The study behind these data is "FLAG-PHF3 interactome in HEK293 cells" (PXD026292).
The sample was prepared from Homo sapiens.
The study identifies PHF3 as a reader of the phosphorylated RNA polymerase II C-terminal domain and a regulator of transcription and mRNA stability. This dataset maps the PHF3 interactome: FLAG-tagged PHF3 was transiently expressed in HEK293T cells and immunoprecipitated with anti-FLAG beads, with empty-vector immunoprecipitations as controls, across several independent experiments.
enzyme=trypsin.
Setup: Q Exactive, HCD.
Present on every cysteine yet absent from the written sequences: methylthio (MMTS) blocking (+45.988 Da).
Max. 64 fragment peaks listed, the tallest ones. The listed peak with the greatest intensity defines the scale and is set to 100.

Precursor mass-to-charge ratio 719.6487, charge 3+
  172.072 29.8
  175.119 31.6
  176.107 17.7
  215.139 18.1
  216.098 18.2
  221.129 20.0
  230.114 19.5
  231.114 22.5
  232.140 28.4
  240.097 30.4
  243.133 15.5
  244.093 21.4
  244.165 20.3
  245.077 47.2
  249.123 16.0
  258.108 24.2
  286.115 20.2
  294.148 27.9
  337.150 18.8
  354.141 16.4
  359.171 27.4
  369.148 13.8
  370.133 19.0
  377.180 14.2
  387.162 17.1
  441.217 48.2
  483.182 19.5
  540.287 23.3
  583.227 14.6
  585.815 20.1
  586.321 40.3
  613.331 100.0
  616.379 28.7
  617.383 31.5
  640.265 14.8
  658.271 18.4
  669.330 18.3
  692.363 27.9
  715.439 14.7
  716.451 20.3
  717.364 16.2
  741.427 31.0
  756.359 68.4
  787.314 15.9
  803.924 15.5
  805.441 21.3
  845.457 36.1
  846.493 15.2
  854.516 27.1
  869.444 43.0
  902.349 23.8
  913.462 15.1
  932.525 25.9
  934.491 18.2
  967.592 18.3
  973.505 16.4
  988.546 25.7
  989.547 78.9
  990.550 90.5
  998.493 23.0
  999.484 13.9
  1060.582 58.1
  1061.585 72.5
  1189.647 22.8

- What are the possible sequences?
  QQNESAEDEQELSEVFM(ox)K
Assignment confidence: firm

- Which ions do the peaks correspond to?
  240.10 b2-17
294.15 y2
354.14 b3-17
441.22 y3
483.18 b4-17
540.29 y4
640.27 b6-18
658.27 b6
669.33 y5
692.36 y6-64
756.36 y6
787.31 b7
805.44 y7-64
869.44 y7
902.35 b8
934.49 y8-64
998.49 y8

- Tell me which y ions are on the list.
  y2, y3, y4, y5, y6, y7 and y8.

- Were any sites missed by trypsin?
  Zero missed sites.

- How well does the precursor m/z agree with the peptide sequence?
  m/z calculated: 719.6478. Resulting error: +1.3 ppm.

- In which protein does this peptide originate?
  DNA-directed RNA polymerase II subunit RPB4 (POLR2D, O15514), residues 46 to 63.